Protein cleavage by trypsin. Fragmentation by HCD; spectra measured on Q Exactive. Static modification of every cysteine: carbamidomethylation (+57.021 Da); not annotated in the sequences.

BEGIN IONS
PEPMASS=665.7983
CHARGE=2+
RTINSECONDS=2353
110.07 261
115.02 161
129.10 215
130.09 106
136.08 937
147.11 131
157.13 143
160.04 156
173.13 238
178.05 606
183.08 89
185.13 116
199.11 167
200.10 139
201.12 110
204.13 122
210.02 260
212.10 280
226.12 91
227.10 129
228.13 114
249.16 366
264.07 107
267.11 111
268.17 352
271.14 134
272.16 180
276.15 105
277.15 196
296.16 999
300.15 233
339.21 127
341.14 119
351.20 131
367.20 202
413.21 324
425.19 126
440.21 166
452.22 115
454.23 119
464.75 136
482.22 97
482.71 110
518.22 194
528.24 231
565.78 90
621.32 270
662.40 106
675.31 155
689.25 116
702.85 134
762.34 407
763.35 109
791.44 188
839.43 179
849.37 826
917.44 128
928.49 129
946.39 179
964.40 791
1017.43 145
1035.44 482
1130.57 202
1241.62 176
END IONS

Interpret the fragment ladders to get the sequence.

At charge 2+, a precursor m/z of 665.7983 gives a neutral mass of 1329.582 Da.

y series, read from the C-terminus, beginning at water plus a proton (19.018):
y1 147.11: +128.09 = K
y2 276.15: +129.04 = E
y3 413.21: +137.06 = H
y4 528.24: +115.03 = D
y5 675.31: +147.07 = F
y6 762.34: +87.03 = S
y7 849.37: +87.03 = S
y8 964.40: +115.03 = D
y9 1035.44: +71.04 = A
Gap between the last y ion and the whole peptide (MH+): 295.15 = a stretch of undetermined residues

In the b series, reading runs from the N-terminus and begins at a proton (1.007):
b(n) 183.08: +182.07 = a stretch of undetermined residues
b(n) 296.16: +113.08 = L/I
b(n) 367.20: +71.04 = A
b(n) 482.22: +115.02 = D

Reading, N- to C-terminus: <gap 182.07>LADSSFDHEK (unresolved stretches are given as masses). Leu and Ile weigh the same, so both are written L.

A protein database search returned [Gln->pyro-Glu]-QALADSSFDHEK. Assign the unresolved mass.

The gap of 182.07 is [Gln->pyro-Glu]-QA, calculated 182.069.
Its calculated mass is 1329.584 Da, and the precursor gives 1329.582.

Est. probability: 99%
Peaks accounted for: 147.11 = y1 | 276.15 = y2 | 413.21 = y3 | 528.24 = y4 | 675.31 = y5 | 762.34 = y6 | 849.37 = y7 | 425.19 = y7^2+ | 964.40 = y8 | 482.71 = y8^2+ | 1035.44 = y9 | 518.22 = y9^2+ | 183.08 = b2 | 296.16 = b3 | 367.20 = b4 | 482.22 = b5 | 129.10 = y1-H2O | 130.09 = y1-NH3 | 946.39 = y8-H2O | 1017.43 = y9-H2O | 268.17 = a3 | 454.23 = a5 | 157.13 = int(AL-CO) | 185.13 = int(AL) | 267.11 = int(HE) | 300.15 = int(LAD) | 110.07 = imm. H